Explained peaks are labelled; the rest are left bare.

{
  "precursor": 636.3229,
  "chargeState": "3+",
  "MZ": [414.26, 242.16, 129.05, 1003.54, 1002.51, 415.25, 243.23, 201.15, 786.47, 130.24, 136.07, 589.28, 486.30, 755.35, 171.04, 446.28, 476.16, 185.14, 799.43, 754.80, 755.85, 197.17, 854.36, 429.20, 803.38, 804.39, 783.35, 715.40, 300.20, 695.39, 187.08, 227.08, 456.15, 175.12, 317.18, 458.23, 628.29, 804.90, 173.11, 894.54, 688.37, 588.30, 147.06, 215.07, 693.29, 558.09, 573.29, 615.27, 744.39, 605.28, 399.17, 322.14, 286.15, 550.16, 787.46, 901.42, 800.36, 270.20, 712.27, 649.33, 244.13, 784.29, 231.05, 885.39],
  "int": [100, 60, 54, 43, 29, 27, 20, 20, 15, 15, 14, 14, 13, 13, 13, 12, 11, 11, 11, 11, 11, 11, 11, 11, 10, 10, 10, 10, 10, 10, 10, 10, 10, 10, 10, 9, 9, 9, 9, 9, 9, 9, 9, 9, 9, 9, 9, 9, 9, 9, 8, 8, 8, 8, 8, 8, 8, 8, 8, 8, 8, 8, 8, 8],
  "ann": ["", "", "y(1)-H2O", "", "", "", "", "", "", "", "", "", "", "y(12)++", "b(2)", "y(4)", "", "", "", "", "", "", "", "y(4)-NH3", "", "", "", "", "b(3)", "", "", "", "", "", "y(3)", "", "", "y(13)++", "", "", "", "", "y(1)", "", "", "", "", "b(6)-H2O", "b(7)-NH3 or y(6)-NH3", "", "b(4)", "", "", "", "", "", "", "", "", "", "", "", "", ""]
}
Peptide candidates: {"LGEVFSQQEKWEEAVK": "90%"}
PTMs: none
Precursor error: -0.2 ppm
Intensity explained: 18%
From protein: Glycosyl transferase, family 2 (Tery_2707, Q111C8)
Neutral mass: 1905.947 Da

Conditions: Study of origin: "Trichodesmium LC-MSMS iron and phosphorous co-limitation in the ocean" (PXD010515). Source organism: Trichodesmium erythraeum IMS101. Sample conditions: strain: IMS101. The enzyme used for digestion was trypsin. Measured on Orbitrap Fusion. MS2 resolution: low (0.5 m/z tolerance).